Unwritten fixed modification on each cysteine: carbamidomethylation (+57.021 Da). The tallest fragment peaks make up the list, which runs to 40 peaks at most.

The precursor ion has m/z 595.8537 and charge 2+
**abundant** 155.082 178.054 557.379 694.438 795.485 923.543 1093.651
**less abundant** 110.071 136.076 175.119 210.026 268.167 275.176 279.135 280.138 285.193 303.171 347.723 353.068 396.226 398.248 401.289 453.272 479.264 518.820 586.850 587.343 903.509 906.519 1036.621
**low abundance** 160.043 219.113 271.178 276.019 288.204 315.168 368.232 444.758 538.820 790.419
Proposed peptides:
1) PGLQTHGVIIR - 99%
Formula: C53H91N17O14
Intensity explained: 78%
Bonds covered: 9 of 10
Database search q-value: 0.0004
Ions assigned:
ion	m/z
y1	175.119
y2	288.204
y3	401.289
y5	557.379
y6	694.438
y6 2+	347.723
y7	795.485
y7 2+	398.248
y8	923.543
y9	1036.621
y9 2+	518.820
y10	1093.651
b2	155.082
b3	268.167
b4	396.226
b8	790.419
b9	903.509
y2-NH3	271.178
y8-NH3	906.519
y8-H2O 2+	453.272
y10-NH3 2+	538.820
b5-H2O	479.264
a4	368.232
precursor-H2O 2+	586.850
precursor-NH3 2+	587.343
imm(H)	110.071

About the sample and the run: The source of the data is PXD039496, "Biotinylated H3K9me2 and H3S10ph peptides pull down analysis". The sample was taken from Mus musculus. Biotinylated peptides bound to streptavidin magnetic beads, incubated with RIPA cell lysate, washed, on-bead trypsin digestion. Sample conditions: strain: EGFP-SSC cell line; material: spermatogonial stem cell lysate; treatment: H3K9me2 peptide bait; time: 48 h differentiation co-culture; extract: biotin-streptavidin peptide pull-down, on-bead digest. Enzyme: trypsin. The peptides were measured on Orbitrap Fusion Lumos. Fragment peaks have been charge-reduced to 1+ wherever their charge could be determined.